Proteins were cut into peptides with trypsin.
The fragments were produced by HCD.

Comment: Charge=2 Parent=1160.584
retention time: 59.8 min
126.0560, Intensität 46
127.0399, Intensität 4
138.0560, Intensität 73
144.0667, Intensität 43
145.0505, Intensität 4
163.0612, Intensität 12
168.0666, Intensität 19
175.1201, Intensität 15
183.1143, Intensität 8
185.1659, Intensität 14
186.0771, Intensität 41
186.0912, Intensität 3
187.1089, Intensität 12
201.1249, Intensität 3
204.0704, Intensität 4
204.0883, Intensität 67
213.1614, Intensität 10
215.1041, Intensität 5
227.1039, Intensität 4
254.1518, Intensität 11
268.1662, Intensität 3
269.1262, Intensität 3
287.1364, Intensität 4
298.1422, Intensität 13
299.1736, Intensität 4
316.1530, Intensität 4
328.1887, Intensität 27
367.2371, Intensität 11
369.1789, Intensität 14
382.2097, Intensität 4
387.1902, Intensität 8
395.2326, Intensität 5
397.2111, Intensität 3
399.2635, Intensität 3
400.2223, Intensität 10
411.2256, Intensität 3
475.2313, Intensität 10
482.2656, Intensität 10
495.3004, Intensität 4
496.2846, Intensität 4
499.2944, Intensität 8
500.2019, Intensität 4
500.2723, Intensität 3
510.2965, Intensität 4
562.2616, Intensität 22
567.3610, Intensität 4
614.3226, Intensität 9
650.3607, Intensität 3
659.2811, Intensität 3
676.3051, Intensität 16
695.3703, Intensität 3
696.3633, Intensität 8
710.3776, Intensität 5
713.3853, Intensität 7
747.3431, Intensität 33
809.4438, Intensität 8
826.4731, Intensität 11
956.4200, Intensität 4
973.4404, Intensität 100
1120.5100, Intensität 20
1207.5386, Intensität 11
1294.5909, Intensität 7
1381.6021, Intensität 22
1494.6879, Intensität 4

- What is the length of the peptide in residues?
  It contains 22 residues.

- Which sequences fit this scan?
  IVN(deam)VTANLISSSFPEANSGNER, probability 99%

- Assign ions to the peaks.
  y1 175.1201, y4 475.2313, y5 562.2616, y6 676.3051, y7 747.3431, y9 973.4404, y10 1120.5100, y11 1207.5386, y13 1381.6021, y14 1494.6879, b2 213.1614, b3 328.1887, b7 713.3853, b8 826.4731, y2-NH3 287.1364, y6-NH3 659.2811, y9-NH3 956.4200, b5-H2O 510.2965, b7-H2O 695.3703, b7-NH3 696.3633, b8-NH3 809.4438, a2 185.1659, int VT-H2O 183.1143, int VN(deam)-CO 187.1089, int VT 201.1249, int VN(deam) 215.1041, int PE 227.1039, int PEA 298.1422, int ANL 299.1736, int N(deam)VT 316.1530, int N(deam)VTA 387.1902, int TANL 400.2223

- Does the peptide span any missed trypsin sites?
  None.

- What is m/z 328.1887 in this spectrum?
  m/z: 328.1887 | Ion: b3 | Description: the first 3 residues (IVN), charge 1+